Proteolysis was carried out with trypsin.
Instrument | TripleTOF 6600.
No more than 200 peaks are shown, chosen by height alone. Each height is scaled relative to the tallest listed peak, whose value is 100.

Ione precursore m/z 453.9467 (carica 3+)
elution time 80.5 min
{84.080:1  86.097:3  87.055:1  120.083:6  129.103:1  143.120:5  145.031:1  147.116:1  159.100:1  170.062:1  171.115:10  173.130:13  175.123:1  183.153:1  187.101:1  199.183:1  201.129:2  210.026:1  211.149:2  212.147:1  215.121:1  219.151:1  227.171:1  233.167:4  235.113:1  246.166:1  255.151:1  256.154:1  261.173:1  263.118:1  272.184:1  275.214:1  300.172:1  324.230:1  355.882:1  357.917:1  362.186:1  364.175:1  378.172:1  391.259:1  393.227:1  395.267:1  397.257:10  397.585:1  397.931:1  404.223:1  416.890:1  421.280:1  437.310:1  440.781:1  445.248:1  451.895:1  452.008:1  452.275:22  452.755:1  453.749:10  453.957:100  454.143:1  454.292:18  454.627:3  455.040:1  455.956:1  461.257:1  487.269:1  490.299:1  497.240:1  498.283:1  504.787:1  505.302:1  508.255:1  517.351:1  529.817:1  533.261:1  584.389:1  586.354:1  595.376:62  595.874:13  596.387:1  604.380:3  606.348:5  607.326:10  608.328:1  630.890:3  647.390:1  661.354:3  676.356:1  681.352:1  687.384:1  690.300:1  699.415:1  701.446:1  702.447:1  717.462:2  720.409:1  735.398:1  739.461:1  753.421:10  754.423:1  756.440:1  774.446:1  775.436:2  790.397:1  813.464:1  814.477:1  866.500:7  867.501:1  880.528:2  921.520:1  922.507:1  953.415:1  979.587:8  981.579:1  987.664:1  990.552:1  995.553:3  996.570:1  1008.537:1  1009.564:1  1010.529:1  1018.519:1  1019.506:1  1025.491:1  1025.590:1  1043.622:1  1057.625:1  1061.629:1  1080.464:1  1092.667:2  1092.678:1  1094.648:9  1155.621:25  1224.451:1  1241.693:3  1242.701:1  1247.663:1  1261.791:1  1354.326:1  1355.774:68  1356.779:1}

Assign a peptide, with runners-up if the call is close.
VAPLLLFTETKK
Reliability: 99%

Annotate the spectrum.
y(1) 147.116, y(2) 275.214, y(4) 505.302, y(5) 606.348, y(6) 753.421, y(7) 866.500, y(8) 979.587, y(8)^2+ 490.299, y(9) 1092.667, y(10)^2+ 595.376, y(11)^2+ 630.890, b(2) 171.115, y(1)-H2O 129.103, y(6)-H2O 735.398, y(10)-H2O^2+ 586.354, a(2) 143.120, imm L/I 86.097, imm F 120.083, y(10)^2+ isotope 595.874, y(6) isotope 754.423, y(7) isotope 867.501